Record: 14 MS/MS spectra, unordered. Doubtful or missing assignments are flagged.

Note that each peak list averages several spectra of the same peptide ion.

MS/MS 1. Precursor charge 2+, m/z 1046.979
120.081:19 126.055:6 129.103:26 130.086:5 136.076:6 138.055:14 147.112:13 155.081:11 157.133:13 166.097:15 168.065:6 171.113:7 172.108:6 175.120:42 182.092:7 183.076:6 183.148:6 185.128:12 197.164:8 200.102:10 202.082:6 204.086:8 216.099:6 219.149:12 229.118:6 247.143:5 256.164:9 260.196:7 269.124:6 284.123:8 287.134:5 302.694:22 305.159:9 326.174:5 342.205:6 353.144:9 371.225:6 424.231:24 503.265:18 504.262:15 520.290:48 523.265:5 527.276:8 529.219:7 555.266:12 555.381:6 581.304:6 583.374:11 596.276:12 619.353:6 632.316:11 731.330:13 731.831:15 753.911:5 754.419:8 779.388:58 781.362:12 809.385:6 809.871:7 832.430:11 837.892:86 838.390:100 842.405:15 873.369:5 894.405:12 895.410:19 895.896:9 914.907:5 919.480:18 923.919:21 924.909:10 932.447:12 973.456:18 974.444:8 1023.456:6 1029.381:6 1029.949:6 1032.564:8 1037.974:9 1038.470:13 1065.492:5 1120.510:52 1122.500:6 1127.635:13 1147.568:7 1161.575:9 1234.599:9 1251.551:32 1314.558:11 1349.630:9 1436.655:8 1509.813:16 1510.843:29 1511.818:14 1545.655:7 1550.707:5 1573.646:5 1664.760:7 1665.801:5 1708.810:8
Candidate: Q(-17.03)ATTGTNSDSDLSSIQDEIK, 0.90
Theoretical neutral mass: 2091.9444 Da
Residues whose order the peaks leave open: Q1-A2, G5-T6, S14-I15, D17-E18
Annotation:
- y1, 147.11
- y2, 260.20
- y4, 504.26
- y5, 632.32
- y7, 832.43
- y8, 919.48
- y9, 1032.56
- y10, 1147.57
- y11, 1234.60
- y12, 1349.63
- y13, 1436.66
- y14, 1550.71
- y16, 1708.81
- b2, 183.08
- b3, 284.12
- y1-H2O, 129.10
- y1-NH3, 130.09
- y3-H2O, 371.23
- a2, 155.08
- p-H2O++, 1037.97
- p-NH3++, 1038.47

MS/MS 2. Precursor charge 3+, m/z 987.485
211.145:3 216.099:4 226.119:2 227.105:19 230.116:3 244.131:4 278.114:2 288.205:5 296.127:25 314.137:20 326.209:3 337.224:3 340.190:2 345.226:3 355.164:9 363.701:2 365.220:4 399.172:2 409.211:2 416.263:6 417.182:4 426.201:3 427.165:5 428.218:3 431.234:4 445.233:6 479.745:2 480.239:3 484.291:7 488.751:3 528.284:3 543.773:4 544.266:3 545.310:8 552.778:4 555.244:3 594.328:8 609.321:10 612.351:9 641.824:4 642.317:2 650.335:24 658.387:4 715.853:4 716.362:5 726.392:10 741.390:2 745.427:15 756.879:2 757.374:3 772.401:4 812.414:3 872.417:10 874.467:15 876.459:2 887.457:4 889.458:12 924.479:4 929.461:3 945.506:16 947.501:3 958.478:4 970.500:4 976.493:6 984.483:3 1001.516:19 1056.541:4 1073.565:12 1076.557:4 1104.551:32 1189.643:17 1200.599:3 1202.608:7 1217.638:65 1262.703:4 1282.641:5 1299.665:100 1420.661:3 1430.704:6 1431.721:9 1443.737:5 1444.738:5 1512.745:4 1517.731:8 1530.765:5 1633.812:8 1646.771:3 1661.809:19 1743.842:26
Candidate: RDVLQNYSQLPESMPEQAESLEQLR, 0.99
Theoretical neutral mass: 2959.4345 Da
Residues whose order the peaks leave open: R1-L4, L24-R25
Annotation:
- y2, 288.21
- y3, 416.26
- y4, 545.31
- y5, 658.39
- y6, 745.43
- y7, 874.47
- y8, 945.51
- y9, 1073.57
- y10, 1202.61
- y11, 1299.67
- y11++, 650.34
- y12, 1430.70
- y12++, 715.85
- y13, 1517.73
- y14, 1646.77
- y15, 1743.84
- y15++, 872.42
- b4, 484.29
- b5, 612.35
- b6, 726.39
- b6++, 363.70
- b7, 889.46
- b7++, 445.23
- b8, 976.49
- b8++, 488.75
- b9, 1104.55
- b9++, 552.78
- b10, 1217.64
- b10++, 609.32
- b12, 1443.74
- b13, 1530.77
- b14, 1661.81
- y4-NH3, 528.28
- y9-NH3, 1056.54
- y11-NH3, 1282.64
- y11-NH3++, 641.82
- y17-NH3++, 984.48
- b8-H2O, 958.48
- b8-H2O++, 479.75
- b8-NH3++, 480.24
- b9-H2O++, 543.77
- b9-NH3++, 544.27
- b10-NH3, 1200.60
- b13-H2O, 1512.75
- b13-H2O++, 756.88
- b13-NH3++, 757.37
- a9, 1076.56
- a10, 1189.64
- a14, 1633.81
- internal LP, 211.15
- internal SQ, 216.10
- internal PE, 227.11
- internal NY, 278.11
- internal PES-H2O, 296.13
- internal PES, 314.14
- internal LPE, 340.19
- internal PEQ, 355.16
- internal PEQA, 426.20
- internal PEQAE, 555.24
- y11-NH3++ iso1, 642.32
- y12++ iso1, 716.36
- y12 iso1, 1431.72
- b12 iso1, 1444.74

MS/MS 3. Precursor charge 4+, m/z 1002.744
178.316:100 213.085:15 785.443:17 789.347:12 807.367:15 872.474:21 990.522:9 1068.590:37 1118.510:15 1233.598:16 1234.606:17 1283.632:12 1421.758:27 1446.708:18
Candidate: QMASLFEPDVPEVVSGEDVTQAEQPQQPVSPAINDKK, 0.60
Annotation:
- y7, 785.44
- y8, 872.47
- y10, 1068.59
- y13, 1421.76
- y23++, 1233.60
- b7, 807.37
- b10, 1118.51
- b7-H2O, 789.35
- internal PD, 213.09

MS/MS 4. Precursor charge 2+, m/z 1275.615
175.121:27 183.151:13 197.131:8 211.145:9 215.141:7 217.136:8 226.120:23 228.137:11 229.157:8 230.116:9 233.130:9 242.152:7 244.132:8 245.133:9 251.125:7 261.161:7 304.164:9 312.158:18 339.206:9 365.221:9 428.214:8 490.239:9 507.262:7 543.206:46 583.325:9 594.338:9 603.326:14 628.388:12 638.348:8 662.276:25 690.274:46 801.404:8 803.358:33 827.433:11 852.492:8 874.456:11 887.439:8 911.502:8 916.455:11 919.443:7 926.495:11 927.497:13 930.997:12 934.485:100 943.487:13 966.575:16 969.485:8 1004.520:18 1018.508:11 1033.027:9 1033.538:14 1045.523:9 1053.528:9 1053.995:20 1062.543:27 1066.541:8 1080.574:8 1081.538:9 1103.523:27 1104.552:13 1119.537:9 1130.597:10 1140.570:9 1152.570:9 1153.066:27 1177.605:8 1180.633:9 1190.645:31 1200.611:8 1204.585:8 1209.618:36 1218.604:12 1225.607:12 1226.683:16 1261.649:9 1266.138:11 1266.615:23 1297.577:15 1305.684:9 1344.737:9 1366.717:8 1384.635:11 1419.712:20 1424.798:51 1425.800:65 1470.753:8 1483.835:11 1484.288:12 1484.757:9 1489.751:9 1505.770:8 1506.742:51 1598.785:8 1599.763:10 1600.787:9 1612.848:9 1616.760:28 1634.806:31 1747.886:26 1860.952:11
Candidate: Q(-17.03)WGMGFLLQSNDKQPSFLWER, 0.99
Theoretical neutral mass: 2549.2162 Da
Protein's organism: Escherichia coli
Residues whose order the peaks leave open: Q1-M4, P15-F17
Annotation:
- y1, 175.12
- y2, 304.16
- y3, 490.24
- y4, 603.33
- y7, 934.49
- y8, 1062.54
- y9, 1190.65
- y10, 1305.68
- y11, 1419.71
- y12, 1506.74
- y13, 1634.81
- y14, 1747.89
- y14++, 874.46
- y15, 1860.95
- y15++, 931.00
- y16++, 1004.52
- y17++, 1033.03
- b5, 543.21
- b6, 690.27
- b7, 803.36
- b8, 916.46
- b14, 1616.76
- y8-NH3, 1045.52
- b14-NH3, 1599.76
- a6, 662.28
- p-H2O++, 1266.62
- internal QP, 226.12
- internal LQ, 242.15
- internal DK, 244.13
- internal FL, 261.16
- y17++ iso1, 1033.54
- b14-NH3 iso1, 1600.79

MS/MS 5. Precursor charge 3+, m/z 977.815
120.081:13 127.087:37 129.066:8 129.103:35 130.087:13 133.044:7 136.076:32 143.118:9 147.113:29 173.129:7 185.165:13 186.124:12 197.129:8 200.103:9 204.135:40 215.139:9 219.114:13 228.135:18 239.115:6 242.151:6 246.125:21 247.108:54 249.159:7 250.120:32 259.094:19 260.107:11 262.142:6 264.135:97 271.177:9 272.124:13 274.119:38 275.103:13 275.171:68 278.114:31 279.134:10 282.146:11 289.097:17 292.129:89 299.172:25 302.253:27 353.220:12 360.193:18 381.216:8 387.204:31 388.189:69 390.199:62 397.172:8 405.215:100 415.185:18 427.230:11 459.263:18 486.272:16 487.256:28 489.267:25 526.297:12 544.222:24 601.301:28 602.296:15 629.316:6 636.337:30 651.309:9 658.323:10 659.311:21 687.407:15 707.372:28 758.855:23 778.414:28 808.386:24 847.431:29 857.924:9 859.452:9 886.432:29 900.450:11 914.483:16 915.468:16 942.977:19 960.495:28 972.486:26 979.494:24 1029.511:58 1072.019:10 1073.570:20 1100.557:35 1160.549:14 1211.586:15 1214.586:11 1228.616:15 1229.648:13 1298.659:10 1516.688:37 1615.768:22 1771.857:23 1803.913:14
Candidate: QYLVDGLEEIGVVC(+57.02)QQAGGHAAFVDAGK, 0.99
Theoretical neutral mass: 2930.4233 Da
Protein's organism: Escherichia coli
Residues whose order the peaks leave open: Q1-Y2, D5-L7, C14-Q15
Annotation:
- y1, 147.11
- y2, 204.14
- y3, 275.17
- y4, 390.20
- y5, 489.27
- y6, 636.34
- y7, 707.37
- y8, 778.41
- y9, 915.47
- y10, 972.49
- y11, 1029.51
- y12, 1100.56
- y13, 1228.62
- y15, 1516.69
- y15++, 758.86
- y16, 1615.77
- y16++, 808.39
- y17++, 857.92
- y18, 1771.86
- y18++, 886.43
- y19++, 942.98
- y21++, 1072.02
- y24++, 1214.59
- b2, 292.13
- b3, 405.22
- y1-H2O, 129.10
- y1-NH3, 130.09
- y2-H2O, 186.12
- y13-NH3, 1211.59
- b2-H2O, 274.12
- b2-NH3, 275.10
- b3-H2O, 387.20
- b3-NH3, 388.19
- b4-H2O, 486.27
- b4-NH3, 487.26
- b5-H2O, 601.30
- b6-H2O, 658.32
- b6-NH3, 659.31
- b8-H2O, 900.45
- b12-H2O, 1298.66
- a2, 264.14
- internal AG, 129.07
- internal QA, 200.10
- internal AF, 219.11
- internal EE, 259.09
- internal VC(+57.02), 260.11
- internal VDG, 272.12
- internal C(+57.02)Q, 289.10
- internal DGLE, 415.19
- Imm-F, 120.08
- Imm-C(cam), 133.04
- Imm-Y, 136.08
- b5-H2O iso1, 602.30

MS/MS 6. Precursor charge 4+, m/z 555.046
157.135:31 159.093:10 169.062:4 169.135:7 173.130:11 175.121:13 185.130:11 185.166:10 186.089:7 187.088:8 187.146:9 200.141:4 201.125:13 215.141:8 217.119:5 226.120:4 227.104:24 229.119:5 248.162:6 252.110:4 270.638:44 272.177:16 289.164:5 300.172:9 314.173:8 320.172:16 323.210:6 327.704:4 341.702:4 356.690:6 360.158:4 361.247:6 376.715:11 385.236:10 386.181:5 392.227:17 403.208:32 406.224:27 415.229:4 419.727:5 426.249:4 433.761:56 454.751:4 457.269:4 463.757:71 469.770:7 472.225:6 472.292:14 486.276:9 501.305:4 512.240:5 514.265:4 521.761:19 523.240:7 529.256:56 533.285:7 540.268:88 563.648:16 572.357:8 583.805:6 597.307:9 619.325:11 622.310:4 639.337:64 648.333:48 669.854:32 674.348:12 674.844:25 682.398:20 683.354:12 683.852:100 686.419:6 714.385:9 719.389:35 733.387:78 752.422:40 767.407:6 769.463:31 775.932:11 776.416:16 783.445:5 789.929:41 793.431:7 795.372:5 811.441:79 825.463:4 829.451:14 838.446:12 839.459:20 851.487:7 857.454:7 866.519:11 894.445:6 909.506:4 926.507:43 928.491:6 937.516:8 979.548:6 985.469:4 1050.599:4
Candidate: RAWDEREVPVGAVLVHNNR, 0.99
Theoretical neutral mass: 2216.1563 Da
Protein's organism: Escherichia coli
Residues whose order the peaks leave open: R1-D4, E5-E7, P9-V10
Annotation:
- y1, 175.12
- y2, 289.16
- y3, 403.21
- y4, 540.27
- y4++, 270.64
- y5, 639.34
- y5++, 320.17
- y6, 752.42
- y6++, 376.72
- y7, 851.49
- y7++, 426.25
- y9, 979.55
- y15+++, 563.65
- b4, 529.26
- b7++, 472.23
- b8++, 521.76
- b11++, 648.33
- b12++, 683.85
- b13++, 733.39
- b14++, 789.93
- b15++, 839.46
- y3-NH3, 386.18
- y4-NH3, 523.24
- y5-NH3, 622.31
- b12-H2O++, 674.84
- internal EV-CO, 201.13
- internal EV, 229.12
- internal HN, 252.11
- internal EREV, 514.27
- Imm-W, 159.09

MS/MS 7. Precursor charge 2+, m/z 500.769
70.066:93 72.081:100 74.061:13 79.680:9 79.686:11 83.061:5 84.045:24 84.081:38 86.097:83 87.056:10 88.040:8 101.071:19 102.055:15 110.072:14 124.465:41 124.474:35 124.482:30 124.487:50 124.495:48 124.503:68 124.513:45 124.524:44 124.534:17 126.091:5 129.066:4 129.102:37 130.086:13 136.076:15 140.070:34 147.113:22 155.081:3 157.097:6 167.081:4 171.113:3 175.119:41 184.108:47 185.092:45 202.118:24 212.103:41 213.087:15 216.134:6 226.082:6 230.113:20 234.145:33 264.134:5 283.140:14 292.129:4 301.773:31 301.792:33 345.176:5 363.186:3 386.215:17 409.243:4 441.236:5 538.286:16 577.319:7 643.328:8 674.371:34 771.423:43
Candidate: QTPPTLESK, 0.99
Theoretical neutral mass: 999.5237 Da
Protein's organism: Escherichia coli
Residues whose order the peaks leave open: Q1-T2, T5-L6
Annotation:
- y1, 147.11
- y2, 234.15
- y3, 363.19
- y5, 577.32
- y6, 674.37
- y7, 771.42
- y7++, 386.22
- b2, 230.11
- y1-H2O, 129.10
- y1-NH3, 130.09
- y2-H2O, 216.13
- y3-H2O, 345.18
- b2-H2O, 212.10
- b2-NH3, 213.09
- a1, 101.07
- a2, 202.12
- internal PPTL, 409.24
- internal PTLE, 441.24
- internal PPTLE, 538.29
- Imm-P, 70.07
- Imm-T, 74.06
- Imm-E-H2O, 84.05
- Imm-K-NH3, 84.08
- Imm-L/I, 86.10
- Imm-E, 102.06

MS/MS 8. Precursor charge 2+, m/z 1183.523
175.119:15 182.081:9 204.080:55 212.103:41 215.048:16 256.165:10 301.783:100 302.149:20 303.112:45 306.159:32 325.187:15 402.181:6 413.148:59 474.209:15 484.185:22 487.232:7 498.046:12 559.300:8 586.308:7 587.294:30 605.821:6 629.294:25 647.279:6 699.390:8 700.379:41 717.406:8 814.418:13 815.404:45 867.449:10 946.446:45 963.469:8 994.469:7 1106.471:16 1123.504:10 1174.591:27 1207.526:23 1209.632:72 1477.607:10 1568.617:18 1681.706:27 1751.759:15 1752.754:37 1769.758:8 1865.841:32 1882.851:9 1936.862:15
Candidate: QPQHILDMC(+57.02)TGSGC(+57.02)IAIAC(+57.02)AY, 0.90
Theoretical neutral mass: 2365.0323 Da
Protein's organism: Escherichia coli
Residues whose order the peaks leave open: Q1-L6, D7-M8, T10-A16, C19-A20
Annotation:
- y1, 182.08
- y3, 413.15
- y4, 484.19
- b6, 717.41
- b8, 963.47
- b9, 1123.50
- b16, 1769.76
- b17, 1882.85
- b4-NH3, 474.21
- b5-H2O, 586.31
- b5-NH3, 587.29
- b6-H2O, 699.39
- b6-NH3, 700.38
- b7-H2O, 814.42
- b7-NH3, 815.40
- b8-NH3, 946.45
- b9-NH3, 1106.47
- b10-NH3, 1207.53
- b14-NH3, 1568.62
- b15-NH3, 1681.71
- b16-H2O, 1751.76
- b16-NH3, 1752.75
- b17-NH3, 1865.84
- b18-NH3, 1936.86
- internal AIA, 256.17
- internal AC(+57.02)A, 303.11
- internal GC(+57.02)IA, 402.18

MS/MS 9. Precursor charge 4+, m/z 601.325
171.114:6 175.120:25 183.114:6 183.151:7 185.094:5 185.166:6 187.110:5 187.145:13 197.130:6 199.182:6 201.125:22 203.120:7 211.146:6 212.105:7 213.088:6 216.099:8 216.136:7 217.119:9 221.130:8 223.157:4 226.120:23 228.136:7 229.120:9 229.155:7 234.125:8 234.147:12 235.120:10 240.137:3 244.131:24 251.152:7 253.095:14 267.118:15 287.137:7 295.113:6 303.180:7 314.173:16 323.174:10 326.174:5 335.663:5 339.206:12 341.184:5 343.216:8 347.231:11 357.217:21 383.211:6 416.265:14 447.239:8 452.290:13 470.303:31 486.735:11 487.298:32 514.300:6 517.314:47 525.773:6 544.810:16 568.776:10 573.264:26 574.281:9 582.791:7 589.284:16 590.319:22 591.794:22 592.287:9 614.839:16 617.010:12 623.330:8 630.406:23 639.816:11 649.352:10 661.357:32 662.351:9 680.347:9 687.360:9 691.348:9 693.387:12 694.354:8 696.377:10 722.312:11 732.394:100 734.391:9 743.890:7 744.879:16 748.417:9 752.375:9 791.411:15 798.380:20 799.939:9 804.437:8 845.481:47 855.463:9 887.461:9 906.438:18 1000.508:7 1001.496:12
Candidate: Q(-17.03)TLIDHLNQKNSGPDKLTLQR, 0.99
Theoretical neutral mass: 2401.2714 Da
Protein's organism: Escherichia coli
Residues whose order the peaks leave open: Q1-T2, I4-D5, N8-K10, N11-S12, G13-L17
Annotation:
- y1, 175.12
- y2, 303.18
- y3, 416.27
- y4, 517.31
- y9++, 514.30
- y11++, 614.84
- y14++, 799.94
- y16+++, 617.01
- b2, 213.09
- b3, 326.17
- b6, 691.35
- b7, 804.44
- a2, 185.09

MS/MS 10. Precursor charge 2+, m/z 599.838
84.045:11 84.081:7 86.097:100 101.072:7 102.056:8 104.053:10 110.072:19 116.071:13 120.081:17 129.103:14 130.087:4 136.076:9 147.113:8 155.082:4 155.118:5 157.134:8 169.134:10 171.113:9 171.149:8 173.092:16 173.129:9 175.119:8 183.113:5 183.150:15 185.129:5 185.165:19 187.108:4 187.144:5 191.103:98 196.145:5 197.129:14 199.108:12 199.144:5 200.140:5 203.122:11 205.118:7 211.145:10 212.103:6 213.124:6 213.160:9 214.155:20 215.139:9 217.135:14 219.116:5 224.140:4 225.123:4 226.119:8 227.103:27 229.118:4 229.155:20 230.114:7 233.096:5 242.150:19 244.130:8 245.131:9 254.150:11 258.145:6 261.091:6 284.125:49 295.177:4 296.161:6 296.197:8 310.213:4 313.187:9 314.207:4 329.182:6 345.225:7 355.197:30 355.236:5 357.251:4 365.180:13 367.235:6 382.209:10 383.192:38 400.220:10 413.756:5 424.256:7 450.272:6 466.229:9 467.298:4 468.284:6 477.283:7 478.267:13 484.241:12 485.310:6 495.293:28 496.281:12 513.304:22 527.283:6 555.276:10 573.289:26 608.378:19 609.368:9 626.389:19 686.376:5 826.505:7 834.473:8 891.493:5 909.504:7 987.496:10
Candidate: QIASLIPEGVTA, 0.99
Theoretical neutral mass: 1197.6605 Da
Residues whose order the peaks leave open: Q1-I2, P7-G9, T11-A12
Annotation:
- y2, 191.10
- y6, 573.29
- y7, 686.38
- b2, 242.15
- b3, 313.19
- b4, 400.22
- b5, 513.30
- b6, 626.39
- b9, 909.50
- y2-H2O, 173.09
- y4-H2O, 329.18
- y6-H2O, 555.28
- b2-H2O, 224.14
- b2-NH3, 225.12
- b3-H2O, 295.18
- b3-NH3, 296.16
- b4-H2O, 382.21
- b4-NH3, 383.19
- b5-H2O, 495.29
- b5-NH3, 496.28
- b6-H2O, 608.38
- b6-NH3, 609.37
- b8-H2O, 834.47
- b9-H2O, 891.49
- a1, 101.07
- a2, 214.16
- a5, 485.31
- internal IA-CO, 157.13
- internal IP-CO, 183.15
- internal IA, 185.13
- internal PE-CO, 199.11
- internal IP, 211.15
- internal PE, 227.10
- internal GVT, 258.15
- internal PEG, 284.13
- internal SLI-H2O, 296.20
- internal SLI, 314.21
- internal PEGVT, 484.24
- Imm-E-H2O, 84.05
- Imm-L/I, 86.10
- Imm-E, 102.06

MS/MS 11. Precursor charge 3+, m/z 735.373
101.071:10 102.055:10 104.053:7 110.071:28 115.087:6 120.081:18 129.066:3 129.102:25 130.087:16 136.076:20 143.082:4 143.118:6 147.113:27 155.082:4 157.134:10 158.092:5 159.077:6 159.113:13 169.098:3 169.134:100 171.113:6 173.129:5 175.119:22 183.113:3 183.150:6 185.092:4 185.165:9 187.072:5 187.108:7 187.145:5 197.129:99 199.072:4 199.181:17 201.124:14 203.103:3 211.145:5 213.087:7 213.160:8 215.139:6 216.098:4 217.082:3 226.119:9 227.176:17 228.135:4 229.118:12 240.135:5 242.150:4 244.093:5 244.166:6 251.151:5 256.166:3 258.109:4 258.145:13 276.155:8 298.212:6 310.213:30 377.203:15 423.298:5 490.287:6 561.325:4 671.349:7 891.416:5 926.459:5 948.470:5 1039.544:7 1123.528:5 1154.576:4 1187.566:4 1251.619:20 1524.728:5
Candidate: PVILAADGSEPDLSQQALTEK, carrying a sodium ion in place of a proton (+21.982 Da) at an undetermined site, 0.99
Protein's organism: Escherichia coli
Annotation:
- y1, 147.11
- y2, 276.16
- y3, 377.20
- y4, 490.29
- y5, 561.33
- y10, 1154.58
- y11, 1251.62
- y14, 1524.73
- y17++, 891.42
- b2, 197.13
- b3, 310.21
- b4, 423.30
- b12, 1187.57
- y1-H2O, 129.10
- y1-NH3, 130.09
- y2-H2O, 258.15
- a2, 169.13
- internal AA-CO, 115.09
- internal AA, 143.08
- internal AD-CO, 159.08
- internal LS-CO, 173.13
- internal LS-H2O, 183.11
- internal VI-CO, 185.17
- internal AD, 187.07
- internal LT-CO, 187.15
- internal SE-H2O, 199.07
- internal IL-CO, 199.18
- internal LS, 201.12
- internal VI, 213.16
- internal LT, 215.14
- internal SQ, 216.10
- internal SE, 217.08
- internal IL, 227.18
- internal ADG, 244.09
- internal LAA, 256.17
- internal AAD, 258.11
- internal ILA, 298.21
- Imm-Q, 101.07
- Imm-E, 102.06

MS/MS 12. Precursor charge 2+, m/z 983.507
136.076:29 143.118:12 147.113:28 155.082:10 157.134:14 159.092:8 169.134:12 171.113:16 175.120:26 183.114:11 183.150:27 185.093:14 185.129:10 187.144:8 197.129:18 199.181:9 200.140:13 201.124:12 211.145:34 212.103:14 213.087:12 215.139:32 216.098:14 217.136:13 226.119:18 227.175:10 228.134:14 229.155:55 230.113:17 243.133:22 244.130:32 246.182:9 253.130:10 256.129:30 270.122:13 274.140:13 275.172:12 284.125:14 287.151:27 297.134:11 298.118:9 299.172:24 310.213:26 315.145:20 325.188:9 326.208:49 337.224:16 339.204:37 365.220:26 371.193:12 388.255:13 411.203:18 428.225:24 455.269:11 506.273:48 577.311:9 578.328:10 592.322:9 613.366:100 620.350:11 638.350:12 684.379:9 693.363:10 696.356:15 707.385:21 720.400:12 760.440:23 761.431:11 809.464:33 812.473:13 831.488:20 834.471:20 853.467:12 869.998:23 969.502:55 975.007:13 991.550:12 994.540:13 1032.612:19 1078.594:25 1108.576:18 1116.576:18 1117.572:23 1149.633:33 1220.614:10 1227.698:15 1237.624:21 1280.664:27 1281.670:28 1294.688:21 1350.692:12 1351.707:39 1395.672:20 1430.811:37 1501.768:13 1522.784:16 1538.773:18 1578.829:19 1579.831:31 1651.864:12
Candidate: QWLSTLENYAFPQLGAK, 0.99
Theoretical neutral mass: 1964.9996 Da
Residues whose order the peaks leave open: Q1-W2, S4-T5, P12-Q13, G15-A16
Annotation:
- y1, 147.11
- y3, 275.17
- y4, 388.26
- y6, 613.37
- y7, 760.44
- y8, 831.49
- y9, 994.54
- y10, 1108.58
- y11, 1237.62
- y12, 1350.69
- y14, 1538.77
- y15, 1651.86
- b2, 315.15
- b3, 428.23
- y2-H2O, 200.14
- y2-NH3, 201.12
- y11-NH3, 1220.61
- b2-H2O, 297.13
- b2-NH3, 298.12
- b3-NH3, 411.20
- a2, 287.15
- p-NH3++, 975.01
- internal QLG, 299.17
- internal PQL, 339.20
- Imm-Y, 136.08
- Imm-W, 159.09
- y7 iso1, 761.43

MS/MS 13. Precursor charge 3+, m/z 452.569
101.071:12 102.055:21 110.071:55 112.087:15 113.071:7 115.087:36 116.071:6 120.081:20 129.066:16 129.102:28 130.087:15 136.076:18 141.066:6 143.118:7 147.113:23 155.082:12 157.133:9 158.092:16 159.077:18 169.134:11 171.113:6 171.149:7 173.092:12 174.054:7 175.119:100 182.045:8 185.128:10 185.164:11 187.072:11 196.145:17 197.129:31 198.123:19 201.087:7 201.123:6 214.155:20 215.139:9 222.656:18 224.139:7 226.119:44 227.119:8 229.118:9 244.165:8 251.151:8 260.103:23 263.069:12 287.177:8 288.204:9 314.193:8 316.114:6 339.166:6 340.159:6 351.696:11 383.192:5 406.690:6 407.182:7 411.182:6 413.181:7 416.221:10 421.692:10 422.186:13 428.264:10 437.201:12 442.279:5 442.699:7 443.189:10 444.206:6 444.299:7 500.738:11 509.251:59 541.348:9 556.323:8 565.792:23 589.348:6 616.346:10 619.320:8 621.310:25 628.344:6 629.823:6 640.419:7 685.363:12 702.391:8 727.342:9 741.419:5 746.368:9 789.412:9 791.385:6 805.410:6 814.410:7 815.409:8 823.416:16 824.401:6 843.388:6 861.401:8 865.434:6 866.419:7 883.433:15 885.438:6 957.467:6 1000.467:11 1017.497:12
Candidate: PQIN(+0.98)AEEEIRR, 0.99
Theoretical neutral mass: 1354.6841 Da
Protein's organism: Escherichia coli
Residues whose order the peaks leave open: N4-A5, I9-R10
Annotation:
- y1, 175.12
- y3, 444.30
- y3++, 222.66
- y4++, 287.18
- y5, 702.39
- y5++, 351.70
- y6++, 416.22
- y8, 1017.50
- y8++, 509.25
- y9++, 565.79
- y10++, 629.82
- b2, 226.12
- y1-NH3, 158.09
- y2-NH3, 314.19
- y4-NH3, 556.32
- y5-NH3, 685.36
- y6-NH3, 814.41
- y7-NH3, 885.44
- y8-NH3, 1000.47
- y8-NH3++, 500.74
- y10-NH3++, 621.31
- b4-NH3, 437.20
- a2, 198.12
- internal N(+0.98)AE, 316.11
- Imm-Q, 101.07
- Imm-E, 102.06
- Imm-R-NH3, 112.09
- b2 iso1, 227.12

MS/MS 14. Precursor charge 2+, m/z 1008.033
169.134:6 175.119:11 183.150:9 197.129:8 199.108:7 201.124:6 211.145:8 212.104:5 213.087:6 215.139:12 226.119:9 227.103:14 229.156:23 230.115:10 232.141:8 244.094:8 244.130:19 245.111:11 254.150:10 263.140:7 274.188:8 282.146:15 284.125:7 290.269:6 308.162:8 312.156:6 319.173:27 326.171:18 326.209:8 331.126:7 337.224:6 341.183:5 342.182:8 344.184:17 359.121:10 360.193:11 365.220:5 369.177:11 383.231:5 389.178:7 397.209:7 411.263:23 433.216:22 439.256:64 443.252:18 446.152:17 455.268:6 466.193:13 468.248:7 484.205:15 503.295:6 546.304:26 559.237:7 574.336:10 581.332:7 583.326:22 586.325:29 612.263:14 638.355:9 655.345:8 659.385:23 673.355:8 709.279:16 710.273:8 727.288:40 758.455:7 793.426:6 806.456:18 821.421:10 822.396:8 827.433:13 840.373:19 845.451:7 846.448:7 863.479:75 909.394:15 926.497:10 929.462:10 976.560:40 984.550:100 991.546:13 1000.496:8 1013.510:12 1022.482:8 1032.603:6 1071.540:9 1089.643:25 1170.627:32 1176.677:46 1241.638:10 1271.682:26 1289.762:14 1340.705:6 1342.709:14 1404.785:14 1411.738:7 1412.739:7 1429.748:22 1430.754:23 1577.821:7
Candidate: Q(-17.03)TLLFSATWPEAIAAISGR, 0.99
Theoretical neutral mass: 2014.0524 Da
Protein's organism: Escherichia coli
Residues whose order the peaks leave open: Q1-T2, P10-E11, A12-I13, A15-I16
Annotation:
- y1, 175.12
- y2, 232.14
- y3, 319.17
- y5, 503.30
- y6, 574.34
- y8, 758.46
- y10, 984.55
- y11, 1170.63
- y12, 1271.68
- y13, 1342.71
- y14, 1429.75
- b2, 213.09
- b3, 326.17
- b4, 439.26
- b5, 586.33
- b6, 673.36
- y14-H2O, 1411.74
- b3-H2O, 308.16
- b6-H2O, 655.35
- b8-H2O, 827.43
- b9-H2O, 1013.51
- a4, 411.26
- y14-H2O iso1, 1412.74
- y14 iso1, 1430.75

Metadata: The biological material was derived from Escherichia coli. Ion dissociation was performed by HCD.